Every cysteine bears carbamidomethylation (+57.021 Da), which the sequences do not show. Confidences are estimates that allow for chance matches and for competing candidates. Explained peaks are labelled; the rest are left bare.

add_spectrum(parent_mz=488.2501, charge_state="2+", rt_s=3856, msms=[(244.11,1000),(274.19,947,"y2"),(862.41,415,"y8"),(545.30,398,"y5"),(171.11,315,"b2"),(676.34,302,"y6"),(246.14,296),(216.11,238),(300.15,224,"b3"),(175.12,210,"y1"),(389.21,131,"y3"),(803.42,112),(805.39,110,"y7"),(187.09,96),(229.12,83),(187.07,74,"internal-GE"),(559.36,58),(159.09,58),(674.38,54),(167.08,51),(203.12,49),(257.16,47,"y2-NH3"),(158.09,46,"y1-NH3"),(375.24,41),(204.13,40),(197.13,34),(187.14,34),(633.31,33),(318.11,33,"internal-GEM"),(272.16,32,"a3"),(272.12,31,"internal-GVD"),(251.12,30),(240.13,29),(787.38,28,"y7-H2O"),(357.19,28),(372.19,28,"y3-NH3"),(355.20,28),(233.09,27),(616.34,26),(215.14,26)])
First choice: LGEMGVDVR
Chance of being right: 0.99
Mods: none
Theoretical neutral mass: 974.4855 Da
Backbone bonds with an ion: 7 of 8
Protein match: Outer membrane protein, 28Kda (omp28, Q5LTI5)
Position in protein: 74-82
Taxon: Ruegeria pomeroyi
Further peaks fit a co-eluting peptide: AVEDAILSR [z=2] - y3 375.24, y5 559.36, y6 674.38, y7 803.42

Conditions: The study's record names Alteromonas macleodii and Ruegeria pomeroyi DSS-3. Conditions of this sample: strain: DSS-3; material: cells; medium: acetate. For digestion, trypsin was used. Source instrument: Orbitrap Fusion.